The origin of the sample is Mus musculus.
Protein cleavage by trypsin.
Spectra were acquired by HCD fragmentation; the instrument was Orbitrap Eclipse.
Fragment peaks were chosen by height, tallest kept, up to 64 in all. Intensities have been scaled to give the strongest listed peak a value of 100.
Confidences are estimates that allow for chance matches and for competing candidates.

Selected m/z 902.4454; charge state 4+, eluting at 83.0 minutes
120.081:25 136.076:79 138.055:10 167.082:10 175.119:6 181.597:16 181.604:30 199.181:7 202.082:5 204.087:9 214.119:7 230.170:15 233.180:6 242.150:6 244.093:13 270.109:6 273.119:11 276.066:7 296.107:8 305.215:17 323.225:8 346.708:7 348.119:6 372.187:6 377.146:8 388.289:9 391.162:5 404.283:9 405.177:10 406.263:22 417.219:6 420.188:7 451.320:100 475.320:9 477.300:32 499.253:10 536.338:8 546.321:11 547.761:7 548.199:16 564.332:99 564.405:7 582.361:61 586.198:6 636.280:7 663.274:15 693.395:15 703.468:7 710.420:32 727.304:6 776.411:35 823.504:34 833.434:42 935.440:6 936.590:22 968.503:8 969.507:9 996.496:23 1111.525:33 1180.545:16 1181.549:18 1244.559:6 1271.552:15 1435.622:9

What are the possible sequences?
1. (+304.21)-TASPDGYDC(+57.02)YFDNVGGEFSNAVILQMK(+304.21) - 99%

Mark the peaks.
- 120.081: imm. F
- 136.076: imm. Y
- 202.082: internal SN
- 214.119: internal NV
- 242.150: internal LQ
- 244.093: internal GGE
- 270.109: internal PDG
- 273.119: internal SNA
- 276.066: internal DC(+57.02)
- 305.215: tag ion
- 372.187: internal SNAV
- 377.146: internal FDN
- 391.162: internal GGEF
- 406.263: b1
- 420.188: internal FSNA
- 451.320: y1
- 477.300: b2
- 536.338: a3
- 546.321: b3-H2O
- 548.199: internal PDGYD
- 564.332: b3
- 582.361: y2
- 586.198: internal DC(+57.02)YF
- 693.395: y3-NH3
- 710.420: y3
- 776.411: b5
- 823.504: y4
- 833.434: b6
- 936.590: y5
- 968.503: a7
- 969.507: a7 13C
- 996.496: b7
- 1111.525: b8
- 1271.552: b9